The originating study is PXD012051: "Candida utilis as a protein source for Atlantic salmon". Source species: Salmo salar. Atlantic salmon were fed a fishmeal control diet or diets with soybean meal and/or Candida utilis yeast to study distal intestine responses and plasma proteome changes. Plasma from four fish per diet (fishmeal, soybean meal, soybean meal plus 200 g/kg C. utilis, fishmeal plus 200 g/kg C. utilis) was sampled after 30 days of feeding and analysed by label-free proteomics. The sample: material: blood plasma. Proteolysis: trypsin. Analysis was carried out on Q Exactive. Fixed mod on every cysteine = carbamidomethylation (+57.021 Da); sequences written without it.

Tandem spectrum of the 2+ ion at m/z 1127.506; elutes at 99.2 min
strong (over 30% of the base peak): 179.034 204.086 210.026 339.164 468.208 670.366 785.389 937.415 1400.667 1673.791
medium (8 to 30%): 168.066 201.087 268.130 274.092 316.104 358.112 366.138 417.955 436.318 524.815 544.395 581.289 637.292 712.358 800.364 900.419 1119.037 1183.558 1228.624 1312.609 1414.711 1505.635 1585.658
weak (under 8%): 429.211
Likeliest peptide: LQSFESYSEFVHYTMTER - 90%
Modifications: none | Elemental formula: C101H144N24O33S | Share of listed intensity explained: 12% | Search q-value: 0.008 | Source protein: Complement component C8 beta chain (c8b, A0A1S3R506) | Taxon: Salmo salar | Observed mass: 2252.997 Da | Order not fixed by the main ion series: L1-S8, F10-V11, T14-R18
Assigned peaks:
m/z 637.292: y5
m/z 800.364: y6
m/z 937.415: y7
m/z 1183.558: y9
m/z 1312.609: y10